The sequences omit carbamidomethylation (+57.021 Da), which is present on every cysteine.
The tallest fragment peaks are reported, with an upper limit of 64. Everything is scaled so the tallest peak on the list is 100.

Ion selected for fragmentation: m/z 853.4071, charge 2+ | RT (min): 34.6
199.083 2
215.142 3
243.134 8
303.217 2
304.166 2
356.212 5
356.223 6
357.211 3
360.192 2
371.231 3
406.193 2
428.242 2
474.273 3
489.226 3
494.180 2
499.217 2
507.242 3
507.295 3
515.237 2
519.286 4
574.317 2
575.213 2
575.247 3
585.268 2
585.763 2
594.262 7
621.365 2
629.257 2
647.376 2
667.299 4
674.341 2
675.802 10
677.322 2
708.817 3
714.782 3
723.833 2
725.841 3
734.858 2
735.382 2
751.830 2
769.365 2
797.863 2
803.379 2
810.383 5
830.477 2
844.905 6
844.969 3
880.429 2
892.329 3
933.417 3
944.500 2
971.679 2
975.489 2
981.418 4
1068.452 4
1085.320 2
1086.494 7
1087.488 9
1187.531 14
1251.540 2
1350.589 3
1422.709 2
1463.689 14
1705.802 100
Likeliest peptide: LELYTGGYDDFEKR
Estimated confidence: 90%
Modifications: none; Elemental formula: C77H112N18O26; Mass error: +0.1 ppm; Matched intensity: 62%; Bond coverage: 6 of 13; Protein match: ABC transporter ATP-binding protein (CCNA_01769, A0A0H3C913); Residues: 220-233; Protein's organism: Caulobacter vibrioides; Measured neutral mass: 1704.800 Da; Residues whose order the peaks leave open: L1-E2, G7-E12, K13-R14
Fragment assignments:
a2: 215.142
b2: 243.134
y2: 303.217
b3: 356.223
y8^2: 515.237
b4: 519.286
y10-H2O^2: 585.268
y10-NH3^2: 585.763
y10^2: 594.262
y11-NH3^2: 667.299
y11^2: 675.802
y5-NH3: 677.322
y12-NH3^2: 723.833
precursor-NH3^2: 844.905
y9: 1086.494
y10: 1187.531
y11: 1350.589
y12: 1463.689
precursor: 1705.802

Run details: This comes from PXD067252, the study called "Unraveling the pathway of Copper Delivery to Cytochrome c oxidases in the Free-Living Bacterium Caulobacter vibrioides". Sample from Caulobacter vibrioides NA1000. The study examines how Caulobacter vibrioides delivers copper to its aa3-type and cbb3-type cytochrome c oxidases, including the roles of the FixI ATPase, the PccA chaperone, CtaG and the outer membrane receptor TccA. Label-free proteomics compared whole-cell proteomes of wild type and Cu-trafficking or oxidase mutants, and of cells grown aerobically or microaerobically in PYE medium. Conditions of this sample: strain: NA1000; material: whole cells. The proteins had been digested by trypsin. Acquisition was done on timsTOF Pro.